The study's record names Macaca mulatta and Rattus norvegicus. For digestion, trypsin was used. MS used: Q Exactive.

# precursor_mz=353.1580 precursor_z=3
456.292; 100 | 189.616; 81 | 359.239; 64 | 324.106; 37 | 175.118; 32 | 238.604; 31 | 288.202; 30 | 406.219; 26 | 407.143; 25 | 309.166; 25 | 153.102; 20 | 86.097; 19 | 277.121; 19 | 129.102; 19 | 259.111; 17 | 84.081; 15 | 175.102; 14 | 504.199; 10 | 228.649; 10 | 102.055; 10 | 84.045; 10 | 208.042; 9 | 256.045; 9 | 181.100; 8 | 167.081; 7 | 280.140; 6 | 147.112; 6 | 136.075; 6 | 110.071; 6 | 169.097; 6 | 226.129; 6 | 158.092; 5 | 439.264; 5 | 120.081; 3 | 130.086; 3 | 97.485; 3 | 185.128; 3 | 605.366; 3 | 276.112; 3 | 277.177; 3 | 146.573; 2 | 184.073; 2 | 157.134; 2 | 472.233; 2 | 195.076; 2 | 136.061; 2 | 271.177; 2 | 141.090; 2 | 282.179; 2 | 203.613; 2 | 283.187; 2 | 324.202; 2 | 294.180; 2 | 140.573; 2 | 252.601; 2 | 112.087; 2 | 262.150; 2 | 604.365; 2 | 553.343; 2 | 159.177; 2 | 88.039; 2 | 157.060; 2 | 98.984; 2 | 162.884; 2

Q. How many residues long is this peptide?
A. Number of residues: 8.

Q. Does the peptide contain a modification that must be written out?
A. Yes, report phosphorylation on S1 and phosphorylation on T3.

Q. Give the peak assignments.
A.
86.097: immonium L/I
112.087: immonium R-NH3
157.134: internal AI-CO
158.092: y1-NH3
169.097: internal PA
175.118: y1
185.128: internal AI
226.129: b2-H3PO4
228.649: y4++
252.601: b4-H3PO4++
271.177: y2-NH3
277.177: y5++
282.179: internal PAI
288.202: y2
324.106: b2
359.239: y3
407.143: b3-H3PO4
439.264: y4-NH3
456.292: y4
504.199: b4-H3PO4
553.343: y5

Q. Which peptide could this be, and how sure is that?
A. S[Phospho]RT[Phospho]PPAIR
ID confidence: 99%

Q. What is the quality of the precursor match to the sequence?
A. Calculated m/z 353.1579 implies an error of +0.3 ppm.

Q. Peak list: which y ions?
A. y1, y2, y3, y4 and y5.

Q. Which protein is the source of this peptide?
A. Spt5 C-terminal domain-containing protein (EGK_12403, G7NP51, Macaca mulatta), residues 2020 to 2027 (other genes whose proteins hold it: 3).